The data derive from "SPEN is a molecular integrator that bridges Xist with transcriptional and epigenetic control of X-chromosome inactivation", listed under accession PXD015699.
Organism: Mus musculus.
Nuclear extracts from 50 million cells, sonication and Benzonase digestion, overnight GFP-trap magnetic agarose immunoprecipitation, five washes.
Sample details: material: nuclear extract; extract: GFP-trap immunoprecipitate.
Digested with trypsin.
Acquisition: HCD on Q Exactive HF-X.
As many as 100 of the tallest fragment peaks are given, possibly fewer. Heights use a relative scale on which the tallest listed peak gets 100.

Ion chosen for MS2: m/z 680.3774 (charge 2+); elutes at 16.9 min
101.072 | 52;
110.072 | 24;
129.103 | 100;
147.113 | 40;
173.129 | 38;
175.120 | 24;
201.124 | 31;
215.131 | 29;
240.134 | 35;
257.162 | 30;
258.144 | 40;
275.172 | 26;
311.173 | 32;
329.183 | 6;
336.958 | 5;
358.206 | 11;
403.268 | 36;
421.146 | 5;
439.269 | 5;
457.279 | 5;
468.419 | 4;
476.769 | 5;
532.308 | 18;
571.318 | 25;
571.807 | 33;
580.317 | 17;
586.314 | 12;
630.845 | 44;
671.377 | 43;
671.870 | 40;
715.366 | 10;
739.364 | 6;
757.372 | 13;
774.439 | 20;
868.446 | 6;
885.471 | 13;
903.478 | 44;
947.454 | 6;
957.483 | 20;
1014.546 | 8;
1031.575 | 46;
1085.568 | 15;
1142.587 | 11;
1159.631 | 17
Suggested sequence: VTQKEELEKQK
Match confidence: 99%
Other possibilities: none in contention
Modified residues: none
Monoisotopic mass: 1358.7405 Da
Precursor error: -0.2 ppm
Matched intensity: 85%
Species: Mus musculus
Precursor neutral mass: 1358.740 Da
What each peak is:
101.072,imm Q
129.103,y1-H2O
147.113,y1
173.129,a2
201.124,b2
257.162,y2-H2O
258.144,y2-NH3
275.172,y2
311.173,b3-H2O
329.183,b3
358.206,int TQK
403.268,y3
439.269,b4-H2O
457.279,b4
532.308,y4
571.318,y9-H2O^2+
571.807,y9-NH3^2+
580.317,y9^2+
586.314,b5
630.845,y10^2+
671.377,precursor-H2O^2+
671.870,precursor-NH3^2+
715.366,b6
774.439,y6
885.471,y7-H2O
903.478,y7
957.483,b8
1014.546,y8-NH3
1031.575,y8
1085.568,b9
1142.587,y9-NH3
1159.631,y9